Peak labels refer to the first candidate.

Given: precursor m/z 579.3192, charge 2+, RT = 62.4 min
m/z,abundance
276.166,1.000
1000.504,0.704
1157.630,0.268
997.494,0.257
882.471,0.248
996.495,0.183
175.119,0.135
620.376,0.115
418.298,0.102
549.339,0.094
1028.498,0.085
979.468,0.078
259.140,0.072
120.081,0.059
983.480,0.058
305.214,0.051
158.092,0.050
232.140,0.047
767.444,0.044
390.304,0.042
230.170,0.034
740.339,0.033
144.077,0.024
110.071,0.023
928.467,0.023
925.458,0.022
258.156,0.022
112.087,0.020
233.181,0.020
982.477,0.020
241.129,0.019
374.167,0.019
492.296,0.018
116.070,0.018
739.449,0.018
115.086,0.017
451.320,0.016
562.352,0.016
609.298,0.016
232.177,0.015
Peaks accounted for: {"175.119": "y1 +R", "276.166": "y2 +T", "609.298": "y5 +AFD", "740.339": "y6 +M", "418.298": "b1 +[+304.2071]-L", "549.339": "b2 +M", "620.376": "b3 +A", "767.444": "b4 +F", "882.471": "b5 +D", "158.092": "y1-NH3", "258.156": "y2-H2O", "259.140": "y2-NH3", "374.167": "y3-NH3", "390.304": "a1", "739.449": "a4", "1157.630": "precursor", "112.087": "imm(R-NH3)", "120.081": "imm(F)", "305.214": "tag ion"}
Candidate sequences:
  [+304.2071]-LMAFDTR: firm, 99%
Formula: C45[13C]7H85N11[15N]2O14S
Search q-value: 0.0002
Taxon: Rattus norvegicus
Precursor neutral mass: 1156.624 Da
Stretches of unproven order: none

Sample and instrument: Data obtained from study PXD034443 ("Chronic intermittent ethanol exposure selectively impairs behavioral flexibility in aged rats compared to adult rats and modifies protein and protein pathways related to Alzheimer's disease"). organism=Rattus norvegicus. Experimental condition: material: hippocampus; time: aged (70 weeks old at start); tmt mix: ethanol gavage and water gavage rats; fraction: 11. Protease: trypsin. Note that the instrument was Q Exactive HF.